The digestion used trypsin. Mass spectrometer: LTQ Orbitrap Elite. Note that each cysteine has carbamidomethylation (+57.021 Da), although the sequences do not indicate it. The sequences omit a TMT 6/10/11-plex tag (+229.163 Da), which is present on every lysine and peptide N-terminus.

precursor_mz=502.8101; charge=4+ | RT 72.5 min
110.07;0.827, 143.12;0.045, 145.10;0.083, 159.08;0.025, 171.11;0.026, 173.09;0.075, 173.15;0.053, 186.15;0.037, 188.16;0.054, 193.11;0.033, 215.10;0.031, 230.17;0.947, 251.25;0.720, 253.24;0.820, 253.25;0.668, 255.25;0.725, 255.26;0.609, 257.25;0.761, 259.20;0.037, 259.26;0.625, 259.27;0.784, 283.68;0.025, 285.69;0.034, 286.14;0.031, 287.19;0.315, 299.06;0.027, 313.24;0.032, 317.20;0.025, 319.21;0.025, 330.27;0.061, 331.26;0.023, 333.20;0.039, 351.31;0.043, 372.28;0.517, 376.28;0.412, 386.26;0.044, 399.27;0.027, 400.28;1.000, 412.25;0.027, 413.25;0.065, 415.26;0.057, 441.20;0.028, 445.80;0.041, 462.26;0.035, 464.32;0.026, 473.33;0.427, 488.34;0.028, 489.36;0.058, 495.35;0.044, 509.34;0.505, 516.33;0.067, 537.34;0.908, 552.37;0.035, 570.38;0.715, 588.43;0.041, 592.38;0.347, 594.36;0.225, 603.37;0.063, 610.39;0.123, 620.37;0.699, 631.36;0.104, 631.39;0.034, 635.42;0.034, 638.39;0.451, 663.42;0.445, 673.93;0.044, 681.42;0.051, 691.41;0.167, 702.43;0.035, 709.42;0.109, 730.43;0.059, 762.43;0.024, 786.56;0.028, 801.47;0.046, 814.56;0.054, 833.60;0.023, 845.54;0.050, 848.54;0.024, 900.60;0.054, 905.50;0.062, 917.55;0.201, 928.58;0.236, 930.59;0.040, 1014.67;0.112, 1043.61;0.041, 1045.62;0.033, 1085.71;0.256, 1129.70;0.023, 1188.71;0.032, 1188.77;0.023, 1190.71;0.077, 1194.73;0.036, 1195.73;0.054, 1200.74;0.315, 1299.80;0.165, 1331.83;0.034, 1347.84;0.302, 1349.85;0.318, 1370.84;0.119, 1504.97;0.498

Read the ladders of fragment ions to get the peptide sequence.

The precursor's neutral mass is 2007.211 Da, given m/z 502.8101 and charge 4+.

y-ion series, C-terminus onward, starting at 19.018 (water plus a proton):
y1 376.28: +357.26 = K(+229.16)
y2 473.33: +97.05 = P
y3 570.38: +97.05 = P
y5 1014.67: +444.29 = a gap that could be K(+229.16) + S
y6 1085.71: +71.04 = A
y7 1200.74: +115.03 = D
y8 1299.80: +99.06 = V
y9 1370.84: +71.04 = A
Taking the last y ion from MH+ leaves 637.38 = a gap (residues unknown)

With a proton (1.007) as the starting point, the b ladder from the N-terminus reads:
b1 287.19: +286.18 = G with the terminal +229.16
b2 400.28: +113.09 = L/I
b3 537.34: +137.06 = H
b5 709.42: +172.08 = a gap that could be A + T

The complement of y 1370.84 lies 101.05 from b 537.34: T

Reading, N- to C-terminus: GLHTAVDA<gap 444.29>PPK (unresolved stretches are given as masses). Any L could be I.

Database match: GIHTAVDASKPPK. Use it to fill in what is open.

Gap 444.29 -> SK(tmt) (444.290)
Its calculated mass is 2007.209 Da, and the precursor gives 2007.211.

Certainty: 99%
Peak assignments: 400.28: b2, 230.17: cleaved tag, 537.34: b3, 110.07: imm. H, 570.38: y3, 620.37: b4-H2O, 372.28: a2, 509.34: a3, 473.33: y2, 376.28: y1, 287.19: b1, 1200.74: y7, 1085.71: y6, 691.41: b5-H2O, 1299.80: y8, 1370.84: y9, 1014.67: y5, 709.42: b5, 631.36: internal-DASK, 145.10: internal-TA-CO, 173.09: internal-TA, 516.33: internal-ASK, 905.50: b7-H2O, 681.42: a5, 143.12: internal-AV-CO, 259.20: a1, 552.37: y3-H2O, 462.26: b7++, 285.69: y3++, 215.10: internal-VD, 286.14: internal-AVD, 464.32: y4++, 171.11: internal-AV, 159.08: internal-AS